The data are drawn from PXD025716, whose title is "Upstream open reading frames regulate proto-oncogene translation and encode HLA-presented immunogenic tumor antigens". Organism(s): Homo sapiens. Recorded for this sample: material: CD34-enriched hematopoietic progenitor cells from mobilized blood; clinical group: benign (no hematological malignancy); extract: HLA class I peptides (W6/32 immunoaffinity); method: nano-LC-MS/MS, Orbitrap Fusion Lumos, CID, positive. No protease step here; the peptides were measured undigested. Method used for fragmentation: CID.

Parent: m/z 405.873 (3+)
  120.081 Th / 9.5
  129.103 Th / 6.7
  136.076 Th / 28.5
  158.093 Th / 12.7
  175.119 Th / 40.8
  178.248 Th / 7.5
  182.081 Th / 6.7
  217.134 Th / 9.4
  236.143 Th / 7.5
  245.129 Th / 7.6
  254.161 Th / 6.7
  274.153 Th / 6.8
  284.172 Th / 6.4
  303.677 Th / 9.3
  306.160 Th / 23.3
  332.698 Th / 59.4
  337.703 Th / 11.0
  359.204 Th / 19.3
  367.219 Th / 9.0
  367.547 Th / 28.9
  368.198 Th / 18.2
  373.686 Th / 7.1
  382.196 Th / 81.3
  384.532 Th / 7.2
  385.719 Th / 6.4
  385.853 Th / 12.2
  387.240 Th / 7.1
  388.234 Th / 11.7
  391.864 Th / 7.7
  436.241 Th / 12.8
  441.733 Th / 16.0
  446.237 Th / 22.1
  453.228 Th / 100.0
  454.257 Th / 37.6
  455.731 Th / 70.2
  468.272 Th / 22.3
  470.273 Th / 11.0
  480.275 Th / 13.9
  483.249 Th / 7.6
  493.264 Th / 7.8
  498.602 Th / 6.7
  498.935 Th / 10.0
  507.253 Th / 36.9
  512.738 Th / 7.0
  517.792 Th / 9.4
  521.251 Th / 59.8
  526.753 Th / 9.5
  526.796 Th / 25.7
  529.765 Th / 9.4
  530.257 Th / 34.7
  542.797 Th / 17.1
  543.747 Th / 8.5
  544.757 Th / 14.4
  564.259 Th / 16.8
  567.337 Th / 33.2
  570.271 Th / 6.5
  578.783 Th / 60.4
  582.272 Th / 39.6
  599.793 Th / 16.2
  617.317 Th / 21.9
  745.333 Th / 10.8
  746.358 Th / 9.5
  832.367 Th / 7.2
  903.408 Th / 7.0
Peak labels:
| m/z | ion |
|---|---|
| 120.081 | immonium F |
| 136.076 | immonium Y |
| 158.093 | y1-NH3 |
| 175.119 | y1 |
| 236.143 | b4^2+ |
| 306.160 | y2 |
| 367.219 | b3-NH3 |
| 373.686 | b6-NH3^2+ |
| 382.196 | b6^2+ |
| 453.228 | y3 |
| 454.257 | b4-NH3 |
| 455.731 | b7^2+ |
| 512.738 | b8-NH3^2+ |
| 521.251 | b8^2+ |
| 530.257 | y8^2+ |
| 564.259 | y4-H2O |
| 582.272 | y4 |
| 617.317 | b5-NH3 |
| 745.333 | y5 |
| 746.358 | b6-NH3 |
| 832.367 | y6 |
| 903.408 | y7 |
Top candidate: RRASYEFMR (0.99)
Chemical formula: C52H82N18O14S | Calculated monoisotopic mass: 1214.5979 Da | Explained intensity: 50% | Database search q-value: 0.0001 | Order not shown by the fragments: none